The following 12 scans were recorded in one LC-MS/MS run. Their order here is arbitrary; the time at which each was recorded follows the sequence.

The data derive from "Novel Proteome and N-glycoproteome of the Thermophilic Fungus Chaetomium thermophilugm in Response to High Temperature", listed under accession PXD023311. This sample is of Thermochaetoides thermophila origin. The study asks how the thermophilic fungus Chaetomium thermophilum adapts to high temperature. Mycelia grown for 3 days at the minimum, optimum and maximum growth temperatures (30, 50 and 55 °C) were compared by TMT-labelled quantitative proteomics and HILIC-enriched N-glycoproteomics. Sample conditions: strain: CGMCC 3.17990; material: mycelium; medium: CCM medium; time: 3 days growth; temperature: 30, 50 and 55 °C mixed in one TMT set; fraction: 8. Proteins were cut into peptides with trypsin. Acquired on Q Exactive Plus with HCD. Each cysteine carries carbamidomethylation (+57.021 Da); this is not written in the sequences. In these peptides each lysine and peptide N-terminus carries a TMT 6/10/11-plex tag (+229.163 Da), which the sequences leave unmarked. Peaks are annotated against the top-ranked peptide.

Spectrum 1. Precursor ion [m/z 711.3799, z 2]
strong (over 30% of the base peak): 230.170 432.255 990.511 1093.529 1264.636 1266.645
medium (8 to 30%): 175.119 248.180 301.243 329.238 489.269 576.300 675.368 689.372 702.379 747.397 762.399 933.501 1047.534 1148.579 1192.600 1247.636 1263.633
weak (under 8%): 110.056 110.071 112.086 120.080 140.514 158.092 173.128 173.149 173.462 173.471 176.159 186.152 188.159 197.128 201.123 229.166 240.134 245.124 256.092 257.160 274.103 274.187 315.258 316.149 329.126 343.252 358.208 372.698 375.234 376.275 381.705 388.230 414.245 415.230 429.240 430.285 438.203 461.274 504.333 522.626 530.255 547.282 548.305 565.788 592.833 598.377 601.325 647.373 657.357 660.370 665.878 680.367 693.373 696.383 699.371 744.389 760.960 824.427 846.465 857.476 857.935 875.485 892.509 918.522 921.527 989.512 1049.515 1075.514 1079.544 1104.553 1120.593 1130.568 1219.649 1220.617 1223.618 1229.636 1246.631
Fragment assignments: 112.086: imm(R-NH3), 158.092: y1-NH3, 173.128: internal SL-CO, 175.119: y1, 201.123: internal SL, 230.170: intact tag, 256.092: internal DGT-H2O, 257.160: y2-NH3, 274.103: internal DGT, 274.187: y2, 301.243: a1, 316.149: internal SLD, 329.238: b1, 358.208: y3-NH3, 375.234: y3, 414.245: y4-H2O, 415.230: y4-NH3, 432.255: y4, 461.274: a2, 489.269: b2, 530.255: y5-NH3, 547.282: y5, 548.305: a3, 576.300: b3, 647.373: a4, 657.357: b4-H2O, 660.370: y6, 675.368: b4, 702.379: prec-H2O(2+), 744.389: b5-H2O, 747.397: y7, 762.399: b5, 846.465: y8, 857.476: b6-H2O, 875.485: b6, 933.501: y9, 990.511: b7, 1047.534: b8, 1075.514: y10-H2O, 1093.529: y10, 1130.568: b9-H2O, 1148.579: b9, 1229.636: b10-H2O
Candidate: VCSVSLDGTVR
Confidence: 99%
Other contenders: none
Recorded at 17.8 min

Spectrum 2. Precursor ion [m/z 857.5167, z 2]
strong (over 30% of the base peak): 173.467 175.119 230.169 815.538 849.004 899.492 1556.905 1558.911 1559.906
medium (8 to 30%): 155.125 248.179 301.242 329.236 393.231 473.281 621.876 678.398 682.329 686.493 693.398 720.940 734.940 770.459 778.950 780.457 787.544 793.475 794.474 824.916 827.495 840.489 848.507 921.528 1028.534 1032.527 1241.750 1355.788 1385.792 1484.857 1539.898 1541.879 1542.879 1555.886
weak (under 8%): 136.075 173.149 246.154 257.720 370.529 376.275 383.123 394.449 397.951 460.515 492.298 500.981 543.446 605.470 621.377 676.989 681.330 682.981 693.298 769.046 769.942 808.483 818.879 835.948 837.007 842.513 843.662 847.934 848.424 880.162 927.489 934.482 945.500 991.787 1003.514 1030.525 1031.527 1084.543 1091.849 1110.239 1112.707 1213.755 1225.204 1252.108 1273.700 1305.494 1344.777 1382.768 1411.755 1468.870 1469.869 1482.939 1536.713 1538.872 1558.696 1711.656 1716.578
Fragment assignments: 175.119: y1, 230.169: intact tag, 246.154: y2, 301.242: a1, 329.236: b1, 473.281: y4, 621.377: b7(2+), 621.876: b7(2+)+i, 678.398: b8(2+), 686.493: b2, 693.398: y10(2+), 734.940: b9(2+), 770.459: b10(2+), 787.544: a3, 815.538: b3, 848.507: prec-H2O(2+), 849.004: prec-NH3(2+), 899.492: y8, 1028.534: y9, 1112.707: b6, 1213.755: a7, 1241.750: b7, 1355.788: b8, 1385.792: y10, 1468.870: b9, 1469.869: b9+i, 1539.898: b10
Candidate: VKEPSLENLAR
Confidence: 99%
Other contenders: none
Recorded at 18.3 min

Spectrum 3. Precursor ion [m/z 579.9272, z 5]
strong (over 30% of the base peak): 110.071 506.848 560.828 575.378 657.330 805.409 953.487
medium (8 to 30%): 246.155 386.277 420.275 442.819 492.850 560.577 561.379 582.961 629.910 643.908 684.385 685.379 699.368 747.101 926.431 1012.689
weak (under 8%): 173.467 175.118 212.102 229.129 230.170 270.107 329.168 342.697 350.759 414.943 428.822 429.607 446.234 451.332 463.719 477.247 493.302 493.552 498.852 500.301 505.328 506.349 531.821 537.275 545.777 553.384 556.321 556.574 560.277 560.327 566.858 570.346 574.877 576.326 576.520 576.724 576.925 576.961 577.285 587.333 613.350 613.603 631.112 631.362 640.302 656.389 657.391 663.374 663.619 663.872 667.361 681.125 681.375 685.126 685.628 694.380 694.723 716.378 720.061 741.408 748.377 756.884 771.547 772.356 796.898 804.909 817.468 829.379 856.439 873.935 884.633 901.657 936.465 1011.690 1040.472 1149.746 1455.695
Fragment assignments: 110.071: imm(H), 175.118: y1, 212.102: internal NP, 229.129: y2-NH3, 230.170: intact tag, 246.155: y2, 270.107: internal PGD, 329.168: y6(2+), 350.759: b2(2+), 386.277: b3(2+), 429.607: b7(3+), 442.819: b4(2+), 446.234: y4, 463.719: y9(2+), 500.301: b9(3+), 506.848: b5(2+), 537.275: y13(3+), 560.277: y5, 570.346: internal PDK, 575.378: b6(2+), 576.326: prec-H2O(5+), 576.520: prec-NH3(5+), 576.724: prec-NH3(5+)+i, 576.925: prec-NH3(5+)+2i, 582.961: y14(3+), 587.333: internal DKN, 640.302: y6-NH3, 643.908: b7(2+), 657.330: y6, 684.385: internal PDKN, 699.368: y11(2+), 747.101: b14(3+), 756.884: y12(2+), 771.547: b3, 772.356: y7, 796.898: y13-NH3(2+), 805.409: y13(2+), 817.468: b16(3+), 829.379: y8, 873.935: y14(2+), 884.633: b4, 926.431: y9, 1012.689: b5, 1040.472: y10, 1149.746: b6
Candidate: KLAIQHHPDKNPGDPNAEAR
Confidence: 99%
Other contenders: none
Recorded at 9.4 min

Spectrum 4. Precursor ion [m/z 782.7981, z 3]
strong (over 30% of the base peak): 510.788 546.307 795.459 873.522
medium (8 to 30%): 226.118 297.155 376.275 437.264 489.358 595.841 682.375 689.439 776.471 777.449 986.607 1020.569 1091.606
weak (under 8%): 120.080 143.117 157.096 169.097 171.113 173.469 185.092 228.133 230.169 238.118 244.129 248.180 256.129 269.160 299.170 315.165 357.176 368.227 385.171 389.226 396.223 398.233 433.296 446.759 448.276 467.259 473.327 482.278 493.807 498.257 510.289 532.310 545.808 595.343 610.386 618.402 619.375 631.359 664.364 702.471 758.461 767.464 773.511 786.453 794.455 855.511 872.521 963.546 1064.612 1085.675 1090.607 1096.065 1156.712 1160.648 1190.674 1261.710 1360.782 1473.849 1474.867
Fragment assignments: 120.080: imm(F), 143.117: internal AV-CO, 157.096: internal PS-CO, 169.097: internal PA, 171.113: internal AV, 185.092: internal PS, 226.118: internal PAG, 228.133: internal GAV, 230.169: intact tag, 238.118: internal PSA-H2O, 256.129: internal PSA, 297.155: internal PAGA, 299.170: internal AGAV, 376.275: y1, 385.171: internal PSAE, 396.223: internal PAGAV, 437.264: y6(2+), 448.276: b2, 467.259: internal PAGAVA, 489.358: y2, 493.807: y7(2+), 498.257: internal PSAEI, 595.343: b3, 618.402: y3, 664.364: b4-H2O, 682.375: b4, 689.439: y4, 758.461: y5-H2O, 767.464: y14-H2O(2+), 776.471: y5, 777.449: b5-H2O, 795.459: b5, 855.511: y6-H2O, 873.522: y6, 963.546: b7, 986.607: y7, 1020.569: b8, 1085.675: y8, 1091.606: b9, 1156.712: y9, 1190.674: b10, 1261.710: b11, 1360.782: b12
Candidate: FAFSLPAGAVAVLPSAEIK
Confidence: 99%
Other contenders: none
Recorded at 34.4 min

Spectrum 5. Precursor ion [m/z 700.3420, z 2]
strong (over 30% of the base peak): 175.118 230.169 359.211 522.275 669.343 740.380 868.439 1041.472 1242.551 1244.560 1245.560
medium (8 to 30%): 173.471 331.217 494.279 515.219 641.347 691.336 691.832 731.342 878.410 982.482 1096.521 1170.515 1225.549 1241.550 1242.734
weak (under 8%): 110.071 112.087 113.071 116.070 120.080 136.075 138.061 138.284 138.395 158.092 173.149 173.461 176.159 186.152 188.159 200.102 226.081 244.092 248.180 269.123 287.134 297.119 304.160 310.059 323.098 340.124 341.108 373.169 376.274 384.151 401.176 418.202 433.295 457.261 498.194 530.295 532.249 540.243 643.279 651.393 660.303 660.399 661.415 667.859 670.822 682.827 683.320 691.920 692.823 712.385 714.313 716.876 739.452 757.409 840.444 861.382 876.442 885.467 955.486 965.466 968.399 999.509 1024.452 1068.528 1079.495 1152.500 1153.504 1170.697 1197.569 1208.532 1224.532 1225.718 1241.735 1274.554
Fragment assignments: 112.087: imm(R-NH3), 120.080: imm(F), 136.075: imm(Y), 158.092: y1-NH3, 175.118: y1, 200.102: internal AQ, 226.081: internal NE-H2O, 230.169: intact tag, 244.092: internal NE, 287.134: y2-NH3, 304.160: y2, 331.217: a1, 359.211: b1, 401.176: y3-NH3, 418.202: y3, 494.279: a2, 515.219: y4-NH3, 522.275: b2, 532.249: y4, 641.347: a3, 643.279: y5-NH3, 660.303: y5, 669.343: b3, 691.336: prec-H2O(2+), 691.832: prec-NH3(2+), 712.385: a4, 714.313: y6-NH3, 731.342: y6, 740.380: b4, 840.444: a5, 861.382: y7-NH3, 868.439: b5, 878.410: y7, 982.482: b6, 1024.452: y8-NH3, 1041.472: y8, 1068.528: a7, 1079.495: b7-NH3, 1096.521: b7, 1208.532: b8-NH3
Candidate: EYFAQNNER
Confidence: 99%
Other contenders: none
Recorded at 13.8 min

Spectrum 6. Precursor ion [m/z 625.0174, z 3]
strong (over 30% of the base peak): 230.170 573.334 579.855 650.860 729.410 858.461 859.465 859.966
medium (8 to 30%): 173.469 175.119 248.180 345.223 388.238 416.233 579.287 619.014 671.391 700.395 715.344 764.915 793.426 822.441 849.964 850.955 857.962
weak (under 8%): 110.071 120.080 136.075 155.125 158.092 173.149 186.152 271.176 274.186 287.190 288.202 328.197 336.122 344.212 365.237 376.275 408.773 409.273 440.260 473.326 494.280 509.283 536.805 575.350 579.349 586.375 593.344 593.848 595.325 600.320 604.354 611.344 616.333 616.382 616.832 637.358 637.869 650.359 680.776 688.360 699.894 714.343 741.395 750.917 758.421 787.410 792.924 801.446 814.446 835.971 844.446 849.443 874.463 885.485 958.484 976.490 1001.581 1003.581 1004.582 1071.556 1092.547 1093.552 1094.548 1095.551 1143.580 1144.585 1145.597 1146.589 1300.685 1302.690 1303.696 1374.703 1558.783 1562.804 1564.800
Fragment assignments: 158.092: y1-NH3, 175.119: y1, 230.170: intact tag, 271.176: y2-NH3, 287.190: b1, 288.202: y2, 328.197: y3-NH3, 345.223: y3, 388.238: a2, 416.233: b2, 536.805: b6(2+), 573.334: y5, 579.855: y8(2+), 586.375: internal DKI, 593.344: b7(2+), 593.848: b7(2+)+i, 600.320: b4, 619.014: prec-H2O(3+), 650.860: b8(2+), 688.360: y6, 700.395: b9(2+), 715.344: b5, 729.410: y11(2+), 764.915: b10(2+), 793.426: b11(2+), 801.446: y7, 849.964: b12(2+), 885.485: internal PSDKID
Candidate: GEPSDKIDVEGLR
Confidence: 99%
Other contenders: none
Recorded at 17.9 min

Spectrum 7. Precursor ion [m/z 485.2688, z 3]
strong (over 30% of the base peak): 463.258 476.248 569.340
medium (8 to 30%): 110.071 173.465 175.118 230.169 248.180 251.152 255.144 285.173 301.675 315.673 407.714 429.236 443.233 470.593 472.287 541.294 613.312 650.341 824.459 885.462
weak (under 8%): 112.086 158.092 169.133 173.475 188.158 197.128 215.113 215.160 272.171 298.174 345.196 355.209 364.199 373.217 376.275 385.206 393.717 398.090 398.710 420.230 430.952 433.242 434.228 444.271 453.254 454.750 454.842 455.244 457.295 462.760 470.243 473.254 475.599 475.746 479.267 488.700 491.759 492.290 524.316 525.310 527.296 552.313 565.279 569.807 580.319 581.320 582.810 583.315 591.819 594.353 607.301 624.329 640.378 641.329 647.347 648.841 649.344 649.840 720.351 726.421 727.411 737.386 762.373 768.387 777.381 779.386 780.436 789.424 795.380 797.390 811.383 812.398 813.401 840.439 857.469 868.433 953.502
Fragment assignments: 112.086: imm(R-NH3), 158.092: y1-NH3, 175.118: y1, 230.169: intact tag, 251.152: b2(2+), 255.144: y2-NH3, 272.171: y2, 285.173: y5(2+), 298.174: internal PVT, 315.673: b3(2+), 355.209: y3-H2O, 364.199: b4(2+), 373.217: y3, 398.710: b5-H2O(2+), 407.714: b5(2+), 434.228: b6-H2O(2+), 443.233: b6(2+), 472.287: y4, 479.267: prec-H2O(3+), 491.759: b7(2+), 541.294: b8(2+), 552.313: y5-NH3, 569.340: y5, 582.810: b9-H2O(2+), 583.315: b9-H2O(2+)+i, 591.819: b9(2+), 613.312: b3-NH3, 640.378: y6, 727.411: y7, 797.390: b5-NH3, 824.459: y8, 857.469: a6, 868.433: b6-NH3, 885.462: b6, 953.502: y9
Candidate: RDEPSAPVTPR
Confidence: 99%
Other contenders: none
Recorded at 8.1 min

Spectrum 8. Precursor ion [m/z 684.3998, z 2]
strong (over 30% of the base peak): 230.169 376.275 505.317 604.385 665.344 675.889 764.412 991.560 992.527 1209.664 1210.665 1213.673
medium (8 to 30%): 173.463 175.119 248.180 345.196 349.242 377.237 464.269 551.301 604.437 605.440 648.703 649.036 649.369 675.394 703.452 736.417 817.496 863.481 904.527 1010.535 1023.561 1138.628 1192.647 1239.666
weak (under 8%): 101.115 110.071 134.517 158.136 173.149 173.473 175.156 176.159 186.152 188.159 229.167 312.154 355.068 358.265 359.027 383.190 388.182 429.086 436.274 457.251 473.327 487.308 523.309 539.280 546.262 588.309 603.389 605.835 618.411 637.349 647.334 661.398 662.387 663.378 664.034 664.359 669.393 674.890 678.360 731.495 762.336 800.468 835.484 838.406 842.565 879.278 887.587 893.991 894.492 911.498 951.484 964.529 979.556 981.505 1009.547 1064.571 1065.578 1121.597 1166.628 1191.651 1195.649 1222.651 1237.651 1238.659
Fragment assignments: 230.169: intact tag, 349.242: a1, 358.265: y1-H2O, 376.275: y1, 377.237: b1, 388.182: internal SSNV, 436.274: a2, 464.269: b2, 487.308: y2-H2O, 505.317: y2, 523.309: a3, 551.301: b3, 604.385: y3, 637.349: a4, 647.334: b4-H2O, 665.344: b4, 675.394: prec-H2O(2+), 675.889: prec-NH3(2+), 703.452: y4, 736.417: a5, 764.412: b5, 800.468: y5-NH3, 817.496: y5, 835.484: a6, 863.481: b6, 904.527: y6, 964.529: a7, 991.560: y7, 992.527: b7
Candidate: FSSNVVEK
Confidence: 99%
Other contenders: none
Recorded at 17.8 min

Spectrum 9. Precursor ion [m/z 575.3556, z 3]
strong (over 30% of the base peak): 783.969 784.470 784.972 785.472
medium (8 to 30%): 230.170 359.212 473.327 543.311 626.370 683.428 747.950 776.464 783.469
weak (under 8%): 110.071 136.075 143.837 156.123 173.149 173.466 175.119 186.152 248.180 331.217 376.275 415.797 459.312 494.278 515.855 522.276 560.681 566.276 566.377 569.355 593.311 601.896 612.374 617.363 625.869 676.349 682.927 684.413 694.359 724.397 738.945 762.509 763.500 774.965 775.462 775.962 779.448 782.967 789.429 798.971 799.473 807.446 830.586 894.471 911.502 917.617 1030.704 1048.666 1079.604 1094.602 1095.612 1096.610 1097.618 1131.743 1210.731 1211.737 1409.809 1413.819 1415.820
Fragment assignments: 136.075: imm(Y), 230.170: intact tag, 331.217: a1, 359.212: b1, 376.275: y1, 415.797: y3(2+), 459.312: y4(2+), 473.327: y2, 494.278: a2, 515.855: y5(2+), 522.276: b2, 566.377: y6(2+), 569.355: prec-H2O(3+), 593.311: b3, 601.896: y7(2+), 617.363: b7-H2O(2+), 626.370: b7(2+), 676.349: b4-H2O, 683.428: y8(2+), 694.359: b4, 779.448: a5, 789.429: b5-H2O, 807.446: b5, 830.586: y3, 894.471: b6, 917.617: y4, 1030.704: y5, 1131.743: y6
Candidate: EYATISKPK
Confidence: 99%
Other contenders: none
Recorded at 14.9 min

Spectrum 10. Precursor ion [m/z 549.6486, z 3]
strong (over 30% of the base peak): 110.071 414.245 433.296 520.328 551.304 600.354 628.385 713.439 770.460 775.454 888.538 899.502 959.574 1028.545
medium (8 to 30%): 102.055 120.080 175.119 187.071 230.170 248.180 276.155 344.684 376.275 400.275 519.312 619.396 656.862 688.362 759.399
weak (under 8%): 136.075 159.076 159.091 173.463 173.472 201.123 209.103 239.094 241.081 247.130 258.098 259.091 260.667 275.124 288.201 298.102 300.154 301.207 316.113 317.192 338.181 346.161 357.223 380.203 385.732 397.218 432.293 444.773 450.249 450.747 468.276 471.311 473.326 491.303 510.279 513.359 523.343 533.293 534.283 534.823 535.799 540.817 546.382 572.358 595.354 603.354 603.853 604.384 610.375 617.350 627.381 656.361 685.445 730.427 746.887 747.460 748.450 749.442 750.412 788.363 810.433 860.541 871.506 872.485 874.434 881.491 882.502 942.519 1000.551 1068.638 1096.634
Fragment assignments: 110.071: imm(H), 120.080: imm(F), 175.119: y1, 209.103: internal AH, 230.170: intact tag, 247.130: internal HH-CO, 275.124: internal HH, 276.155: y5(2+), 301.207: b1, 317.192: y3, 344.684: y6(2+), 346.161: internal AHH, 380.203: y7(2+), 397.218: y4-NH3, 400.275: b2, 414.245: y4, 510.279: y9(2+), 513.359: b3, 534.283: y5-NH3, 551.304: y5, 610.375: b4-H2O, 617.350: b9(2+), 628.385: b4, 688.362: y6, 747.460: a5, 759.399: y7, 775.454: b5, 860.541: a6, 872.485: y8, 888.538: b6, 959.574: b7, 1068.638: a8, 1096.634: b8
Candidate: AVIDFLAHHPAAR
Confidence: 99%
Other contenders: none
Recorded at 22.7 min

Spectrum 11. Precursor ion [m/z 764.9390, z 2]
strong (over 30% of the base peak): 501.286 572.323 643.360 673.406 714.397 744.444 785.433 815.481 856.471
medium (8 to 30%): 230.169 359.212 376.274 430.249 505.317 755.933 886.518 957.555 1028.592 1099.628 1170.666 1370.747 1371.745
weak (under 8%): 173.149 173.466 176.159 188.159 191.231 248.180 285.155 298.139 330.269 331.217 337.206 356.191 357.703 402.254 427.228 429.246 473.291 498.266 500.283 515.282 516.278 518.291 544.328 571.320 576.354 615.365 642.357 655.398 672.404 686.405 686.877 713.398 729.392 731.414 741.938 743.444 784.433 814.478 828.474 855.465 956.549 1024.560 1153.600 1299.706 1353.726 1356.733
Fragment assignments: 230.169: intact tag, 285.155: internal AAAA, 298.139: internal PAE, 331.217: a1, 359.212: b1, 376.274: y1, 402.254: a2, 430.249: b2, 473.291: a3, 501.286: b3, 505.317: y2, 544.328: a4, 572.323: b4, 576.354: y3, 615.365: a5, 643.360: b5, 655.398: y4-H2O, 673.406: y4, 686.405: a6, 714.397: b6, 744.444: y5, 755.933: prec-H2O(2+), 785.433: b7, 815.481: y6, 828.474: a8, 856.471: b8, 886.518: y7, 957.555: y8, 1024.560: b10, 1028.592: y9, 1099.628: y10, 1153.600: b11, 1170.666: y11
Candidate: EAAAAAAAPAEK
Confidence: 99%
Other contenders: none
Recorded at 11.7 min

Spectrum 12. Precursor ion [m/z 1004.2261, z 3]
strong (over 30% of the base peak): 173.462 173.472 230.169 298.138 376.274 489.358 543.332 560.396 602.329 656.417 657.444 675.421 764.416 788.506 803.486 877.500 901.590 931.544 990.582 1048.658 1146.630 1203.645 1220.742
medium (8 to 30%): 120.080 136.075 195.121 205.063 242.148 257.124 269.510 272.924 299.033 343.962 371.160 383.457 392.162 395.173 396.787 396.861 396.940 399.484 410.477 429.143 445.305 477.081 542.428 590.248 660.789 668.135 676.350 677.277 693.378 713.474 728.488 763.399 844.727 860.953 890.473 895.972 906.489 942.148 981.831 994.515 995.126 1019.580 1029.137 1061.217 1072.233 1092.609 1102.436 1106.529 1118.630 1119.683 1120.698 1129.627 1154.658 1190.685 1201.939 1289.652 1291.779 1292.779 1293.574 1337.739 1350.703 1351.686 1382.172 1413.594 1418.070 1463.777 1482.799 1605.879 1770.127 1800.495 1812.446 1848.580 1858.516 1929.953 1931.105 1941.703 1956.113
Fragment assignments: 120.080: imm(F), 230.169: intact tag, 376.274: y1, 489.358: y2, 543.332: b3, 560.396: y3, 656.417: b4, 675.421: y4, 788.506: y5, 803.486: b5, 901.590: y6, 931.544: b6, 1048.658: y7, 1146.630: b8, 1203.645: b9, 1220.742: y9, 1291.779: y10, 1292.779: y10+i, 1463.777: b11
Candidate: VVDIFQSQGM[+15.9949]IQQATAFLLDALK
Confidence: 99%
Other contenders: none
Recorded at 38.5 min